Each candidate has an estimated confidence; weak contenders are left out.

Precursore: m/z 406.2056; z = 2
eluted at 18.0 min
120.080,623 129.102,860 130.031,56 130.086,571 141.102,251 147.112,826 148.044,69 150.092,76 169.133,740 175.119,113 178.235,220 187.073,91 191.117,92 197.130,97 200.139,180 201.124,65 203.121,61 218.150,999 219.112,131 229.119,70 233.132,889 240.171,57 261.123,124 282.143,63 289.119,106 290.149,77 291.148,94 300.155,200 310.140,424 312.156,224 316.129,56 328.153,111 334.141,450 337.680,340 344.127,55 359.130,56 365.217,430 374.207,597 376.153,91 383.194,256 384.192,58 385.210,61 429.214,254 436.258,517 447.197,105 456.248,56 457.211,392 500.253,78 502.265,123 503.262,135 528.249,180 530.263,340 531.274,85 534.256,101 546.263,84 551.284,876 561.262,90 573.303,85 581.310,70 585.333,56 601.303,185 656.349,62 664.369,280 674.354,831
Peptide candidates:
1) M(ox)LDAFAK: 0.99
Theoretical neutral mass: 810.3946 Da; Precursor mass error: +2.5 ppm; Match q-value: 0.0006; Neutral mass: 810.397 Da
Peak labels:
imm(F)	120.080
y1-18	129.102
y1-17	130.086
y1	147.112
int DA	187.073
int AF-28	191.117
b2-64	197.130
y2-18	200.139
y2-17	201.124
y2	218.150
int AF	219.112
int LD	229.119
a2	233.132
b2	261.123
int AFA	290.149
int LDA	300.155
b3-64	312.156
int DAF	334.141
y3	365.217
parent-64^2	374.207
b3	376.153
b4-64	383.194
y4	436.258
b4	447.197
b5-64	530.263
y5-17	534.256
y5	551.284
y6	664.369

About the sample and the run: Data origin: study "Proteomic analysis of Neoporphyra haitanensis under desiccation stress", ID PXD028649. The sample was sourced from Pyropia haitanensis. Experimental condition: material: thalli; treatment: hydrated (control). Digest: trypsin. Fragmentation was carried out by HCD, with Orbitrap Fusion Lumos as the instrument.